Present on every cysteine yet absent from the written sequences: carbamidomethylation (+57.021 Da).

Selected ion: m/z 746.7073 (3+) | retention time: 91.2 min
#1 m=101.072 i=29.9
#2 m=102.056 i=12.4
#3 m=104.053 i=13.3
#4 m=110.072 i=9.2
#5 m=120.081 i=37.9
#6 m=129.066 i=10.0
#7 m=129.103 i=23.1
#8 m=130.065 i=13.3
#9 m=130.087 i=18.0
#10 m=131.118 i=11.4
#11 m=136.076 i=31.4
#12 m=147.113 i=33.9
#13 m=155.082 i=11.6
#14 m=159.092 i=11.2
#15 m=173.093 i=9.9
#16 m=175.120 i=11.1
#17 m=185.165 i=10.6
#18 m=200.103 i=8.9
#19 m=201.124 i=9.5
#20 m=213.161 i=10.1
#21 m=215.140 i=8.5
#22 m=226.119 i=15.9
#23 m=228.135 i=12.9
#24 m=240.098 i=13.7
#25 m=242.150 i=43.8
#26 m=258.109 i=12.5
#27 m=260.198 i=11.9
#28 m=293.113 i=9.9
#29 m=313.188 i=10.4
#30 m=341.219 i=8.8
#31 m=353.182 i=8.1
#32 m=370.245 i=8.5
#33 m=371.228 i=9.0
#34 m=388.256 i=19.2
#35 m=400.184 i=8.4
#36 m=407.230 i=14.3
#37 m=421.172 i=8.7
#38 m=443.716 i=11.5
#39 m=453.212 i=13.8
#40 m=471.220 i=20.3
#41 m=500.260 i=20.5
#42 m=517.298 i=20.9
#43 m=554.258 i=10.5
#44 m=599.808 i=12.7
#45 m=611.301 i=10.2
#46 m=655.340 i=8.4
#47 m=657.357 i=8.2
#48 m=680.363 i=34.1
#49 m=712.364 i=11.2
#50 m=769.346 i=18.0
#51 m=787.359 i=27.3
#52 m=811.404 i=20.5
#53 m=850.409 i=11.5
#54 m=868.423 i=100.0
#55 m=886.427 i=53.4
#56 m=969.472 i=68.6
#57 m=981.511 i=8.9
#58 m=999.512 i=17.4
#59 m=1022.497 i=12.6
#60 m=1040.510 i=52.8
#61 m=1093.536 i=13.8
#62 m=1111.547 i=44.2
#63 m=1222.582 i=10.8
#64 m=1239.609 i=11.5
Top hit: SSGPAATSGAVLQAATGMYEQLK
Confidence: firm
Modifications: none | Molecular formula: C95H156N26O34S | Mass error: +0.1 ppm | Protein match: 26S proteasome non-ATPase regulatory subunit 8 (PSMD8, P48556) | Residues: 77-99
Fragment matches: 147.113 = y1; 260.198 = y2; 388.256 = y3; 517.298 = y4; 680.363 = y5; 811.404 = y6; 868.423 = y7; 969.472 = y8; 1040.510 = y9; 1111.547 = y10; 1239.609 = y11; 400.184 = b5; 471.220 = b6; 787.359 = b10; 886.427 = b11; 999.512 = b12; 129.103 = y1-H2O; 130.087 = y1-NH3; 370.245 = y3-H2O; 371.228 = y3-NH3; 850.409 = y7-H2O; 1022.497 = y9-H2O; 1093.536 = y10-H2O; 1222.582 = y11-NH3; 611.301 = y11-H2O++; 453.212 = b6-H2O; 554.258 = b7-H2O; 769.346 = b10-H2O; 981.511 = b12-H2O; 129.066 = int. GA; 155.082 = int. GP; 173.093 = int. AT; 185.165 = int. VL-CO; 200.103 = int. QA; 213.161 = int. VL; 226.119 = int. GPA; 228.135 = int. GAV; 240.098 = int. EQ-H2O; 242.150 = int. LQ; 258.109 = int. EQ; 293.113 = int. YE; 313.188 = int. LQA; 341.219 = int. VLQ; 421.172 = int. YEQ; 101.072 = immonium Q; 102.056 = immonium E; 104.053 = immonium M; 136.076 = immonium Y

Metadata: Organism(s): Homo sapiens. Experimental condition: material: kidney tissue; method: LC-MS/MS, Q Exactive HF. Fragmentation method: HCD.